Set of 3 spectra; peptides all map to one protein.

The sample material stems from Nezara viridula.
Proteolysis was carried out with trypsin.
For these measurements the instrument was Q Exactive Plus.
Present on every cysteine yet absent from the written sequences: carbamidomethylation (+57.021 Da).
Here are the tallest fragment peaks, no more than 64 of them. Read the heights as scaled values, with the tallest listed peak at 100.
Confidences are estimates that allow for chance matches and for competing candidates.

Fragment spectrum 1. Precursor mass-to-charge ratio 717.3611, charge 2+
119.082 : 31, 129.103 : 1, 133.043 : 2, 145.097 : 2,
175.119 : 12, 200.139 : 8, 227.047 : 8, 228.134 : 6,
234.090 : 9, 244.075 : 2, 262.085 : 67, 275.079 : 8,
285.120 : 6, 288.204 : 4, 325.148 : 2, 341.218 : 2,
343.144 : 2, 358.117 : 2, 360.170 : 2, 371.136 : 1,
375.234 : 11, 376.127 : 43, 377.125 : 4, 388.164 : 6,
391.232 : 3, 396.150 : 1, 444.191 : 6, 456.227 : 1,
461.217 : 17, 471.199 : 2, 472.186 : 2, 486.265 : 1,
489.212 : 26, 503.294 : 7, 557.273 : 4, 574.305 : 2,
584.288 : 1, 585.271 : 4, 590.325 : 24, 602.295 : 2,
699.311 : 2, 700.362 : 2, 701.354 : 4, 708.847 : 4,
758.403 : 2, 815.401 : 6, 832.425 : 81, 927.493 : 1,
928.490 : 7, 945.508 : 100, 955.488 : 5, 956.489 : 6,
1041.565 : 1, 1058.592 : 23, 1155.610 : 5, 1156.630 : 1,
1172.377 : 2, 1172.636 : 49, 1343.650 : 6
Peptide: TCNILNQSQSIR (near certain)
Annotation: 175.119 [y1]; 288.204 [y2]; 375.234 [y3]; 503.294 [y4]; 590.325 [y5]; 832.425 [y7]; 945.508 [y8]; 1058.592 [y9]; 1172.636 [y10]; 262.085 [b2]; 376.127 [b3]; 489.212 [b4]; 602.295 [b5]; 486.265 [y4-NH3]; 701.354 [y6-NH3]; 815.401 [y7-NH3]; 927.493 [y8-H2O]; 928.490 [y8-NH3]; 1041.565 [y9-NH3]; 1155.610 [y10-NH3]; 244.075 [b2-H2O]; 358.117 [b3-H2O]; 471.199 [b4-H2O]; 472.186 [b4-NH3]; 584.288 [b5-H2O]; 585.271 [b5-NH3]; 699.311 [b6-NH3]; 234.090 [a2]; 461.217 [a4]; 574.305 [a5]; 708.847 [precursor-NH3++]; 200.139 [int(NI-CO)]; 228.134 [int(NI)]; 275.079 [int(CN)]; 341.218 [int(NIL)]; 388.164 [int(CNI)]; 133.043 [imm. C(cam)]

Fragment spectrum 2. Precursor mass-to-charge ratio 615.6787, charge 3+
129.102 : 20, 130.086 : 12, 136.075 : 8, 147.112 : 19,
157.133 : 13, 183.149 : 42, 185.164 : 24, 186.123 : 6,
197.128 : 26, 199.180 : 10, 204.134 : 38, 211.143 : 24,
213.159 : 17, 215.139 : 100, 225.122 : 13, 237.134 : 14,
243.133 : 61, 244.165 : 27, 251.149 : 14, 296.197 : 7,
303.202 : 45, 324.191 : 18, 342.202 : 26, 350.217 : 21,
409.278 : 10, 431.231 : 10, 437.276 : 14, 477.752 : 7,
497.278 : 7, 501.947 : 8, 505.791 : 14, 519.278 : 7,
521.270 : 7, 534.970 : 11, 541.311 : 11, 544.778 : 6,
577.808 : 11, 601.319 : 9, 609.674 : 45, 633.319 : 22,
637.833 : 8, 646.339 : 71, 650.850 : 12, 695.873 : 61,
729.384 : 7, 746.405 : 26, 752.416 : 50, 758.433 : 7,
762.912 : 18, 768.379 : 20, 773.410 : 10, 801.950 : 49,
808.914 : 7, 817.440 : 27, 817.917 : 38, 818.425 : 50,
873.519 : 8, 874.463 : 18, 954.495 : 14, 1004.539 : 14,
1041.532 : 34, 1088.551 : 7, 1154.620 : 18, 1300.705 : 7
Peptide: ELVIVHLSHALNTDVGK (near certain)
Annotation: 147.112 [y1]; 204.134 [y2]; 303.202 [y3]; 519.278 [y5]; 633.319 [y6]; 746.405 [y7]; 817.440 [y8]; 954.495 [y9]; 477.752 [y9++]; 1041.532 [y10]; 521.270 [y10++]; 1154.620 [y11]; 577.808 [y11++]; 646.339 [y12++]; 695.873 [y13++]; 752.416 [y14++]; 501.947 [y14+++]; 801.950 [y15++]; 534.970 [y15+++]; 243.133 [b2]; 342.202 [b3]; 129.102 [y1-H2O]; 130.086 [y1-NH3]; 186.123 [y2-H2O]; 637.833 [y12-NH3++]; 225.122 [b2-H2O]; 324.191 [b3-H2O]; 437.276 [b4-H2O]; 873.519 [b8-H2O]; 505.791 [b9-H2O++]; 541.311 [b10-H2O++]; 762.912 [b14-H2O++]; 215.139 [a2]; 609.674 [precursor-H2O+++]; 185.164 [int(LV-CO)]; 213.159 [int(LV)]; 237.134 [int(VH)]; 251.149 [int(HL)]; 350.217 [int(IVH)]

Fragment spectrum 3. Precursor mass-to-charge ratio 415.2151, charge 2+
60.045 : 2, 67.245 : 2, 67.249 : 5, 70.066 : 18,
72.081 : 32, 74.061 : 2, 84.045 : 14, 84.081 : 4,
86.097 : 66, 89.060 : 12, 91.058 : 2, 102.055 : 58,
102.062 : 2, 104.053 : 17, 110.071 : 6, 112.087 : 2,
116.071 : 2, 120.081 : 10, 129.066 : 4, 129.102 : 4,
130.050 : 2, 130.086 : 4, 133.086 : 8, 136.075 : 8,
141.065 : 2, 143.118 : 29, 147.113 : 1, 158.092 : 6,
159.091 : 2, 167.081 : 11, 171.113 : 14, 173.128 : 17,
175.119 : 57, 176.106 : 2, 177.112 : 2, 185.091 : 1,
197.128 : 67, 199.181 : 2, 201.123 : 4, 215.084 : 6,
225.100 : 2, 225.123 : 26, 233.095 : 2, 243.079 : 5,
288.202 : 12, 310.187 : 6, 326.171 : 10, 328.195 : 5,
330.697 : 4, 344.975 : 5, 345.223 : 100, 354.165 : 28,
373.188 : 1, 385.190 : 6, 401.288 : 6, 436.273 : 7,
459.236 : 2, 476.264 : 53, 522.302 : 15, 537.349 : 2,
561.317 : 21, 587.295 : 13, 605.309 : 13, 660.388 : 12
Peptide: (-17.03)-QLEMGIR (near certain)
Annotation: 175.119 [y1]; 288.202 [y2]; 345.223 [y3]; 476.264 [y4]; 605.309 [y5]; 225.123 [b2]; 354.165 [b3]; 158.092 [y1-NH3]; 328.195 [y3-NH3]; 459.236 [y4-NH3]; 587.295 [y5-H2O]; 84.045 [a1]; 197.128 [a2]; 326.171 [a3]; 143.118 [int(GI-CO)]; 171.113 [int(GI)]; 86.097 [imm. L/I]; 102.055 [imm. E]; 104.053 [imm. M]; 112.087 [imm. R-NH3]

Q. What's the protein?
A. Uncharacterized protein (NEZAVI_LOCUS3164, A0A9P0E7K1).

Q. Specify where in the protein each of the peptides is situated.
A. TCNILNQSQSIR (67-78), QLEMGIR (80-86), ELVIVHLSHALNTDVGK (136-152).

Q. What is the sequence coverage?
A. That is 36 of 341 residues, so 11%.